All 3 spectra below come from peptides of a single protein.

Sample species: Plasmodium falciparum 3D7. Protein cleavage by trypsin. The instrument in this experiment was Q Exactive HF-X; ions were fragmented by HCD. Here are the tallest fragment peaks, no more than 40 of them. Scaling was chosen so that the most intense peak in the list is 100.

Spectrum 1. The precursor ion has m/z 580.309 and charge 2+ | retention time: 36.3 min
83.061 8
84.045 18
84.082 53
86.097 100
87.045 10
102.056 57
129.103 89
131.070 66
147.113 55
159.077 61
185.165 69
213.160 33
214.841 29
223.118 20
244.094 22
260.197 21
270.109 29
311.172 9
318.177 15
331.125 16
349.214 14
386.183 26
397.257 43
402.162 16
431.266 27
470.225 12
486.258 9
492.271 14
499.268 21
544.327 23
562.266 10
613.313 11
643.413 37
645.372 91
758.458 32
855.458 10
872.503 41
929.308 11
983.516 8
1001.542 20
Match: ASENITFHIK [99%]
Fragment annotation:
  84.045 E-H2O immonium
  84.082 K-NH3 immonium
  86.097 L/I immonium
  102.056 E immonium
  129.103 y1-H2O
  147.113 y1
  159.077 b2
  244.094 internal-EN
  260.197 y2
  270.109 b3-H2O
  331.125 internal-SEN
  386.183 internal-TFH
  397.257 y3
  402.162 b4
  492.271 y8-H2O++
  499.268 internal-ITFH
  544.327 y4
  645.372 y5
  758.458 y6
  872.503 y7
  1001.542 y8

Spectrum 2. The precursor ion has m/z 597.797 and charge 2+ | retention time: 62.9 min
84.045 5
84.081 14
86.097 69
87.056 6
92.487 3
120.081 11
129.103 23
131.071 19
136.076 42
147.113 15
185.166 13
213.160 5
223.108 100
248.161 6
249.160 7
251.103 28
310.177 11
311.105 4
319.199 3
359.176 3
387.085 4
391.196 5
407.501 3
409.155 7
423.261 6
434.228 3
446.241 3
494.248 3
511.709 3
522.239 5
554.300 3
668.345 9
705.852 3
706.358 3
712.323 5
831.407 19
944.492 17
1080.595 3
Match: SYLYNMLYK [99%]
Fragment annotation:
  84.081 K-NH3 immonium
  86.097 L/I immonium
  87.056 N immonium
  129.103 y1-H2O
  136.076 Y immonium
  147.113 y1
  223.108 a2
  251.103 b2
  310.177 y2
  359.176 internal-NML
  391.196 internal-LYN
  409.155 internal-YNM
  423.261 y3
  522.239 internal-LYNM
  554.300 y4
  668.345 y5
  831.407 y6
  944.492 y7

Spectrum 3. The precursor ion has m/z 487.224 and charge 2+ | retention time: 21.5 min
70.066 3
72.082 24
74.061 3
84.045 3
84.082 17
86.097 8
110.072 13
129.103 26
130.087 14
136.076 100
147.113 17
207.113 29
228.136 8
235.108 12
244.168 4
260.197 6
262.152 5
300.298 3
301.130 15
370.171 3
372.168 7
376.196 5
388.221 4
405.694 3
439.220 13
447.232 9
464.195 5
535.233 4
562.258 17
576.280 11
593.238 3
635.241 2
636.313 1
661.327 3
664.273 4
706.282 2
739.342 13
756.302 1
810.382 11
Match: YAYHYEK [99%]
Fragment annotation:
  84.045 E-H2O immonium
  84.082 K-NH3 immonium
  110.072 H immonium
  129.103 y1-H2O
  130.087 y1-NH3
  136.076 Y immonium
  147.113 y1
  207.113 a2
  235.108 b2
  301.130 internal-YH
  370.171 y5++
  372.168 internal-AYH
  405.694 y6++
  439.220 y3
  464.195 internal-YHY
  535.233 b4
  576.280 y4
  593.238 internal-YHYE
  739.342 y5
  810.382 y6

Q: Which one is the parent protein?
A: Heat shock protein 90, putative (PF3D7_1118200, Q8III6).

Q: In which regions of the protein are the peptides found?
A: ASENITFHIK (123-132), SYLYNMLYK (488-496), YAYHYEK (878-884).

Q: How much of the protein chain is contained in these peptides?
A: Covered: 26 of 930 residues = 3%.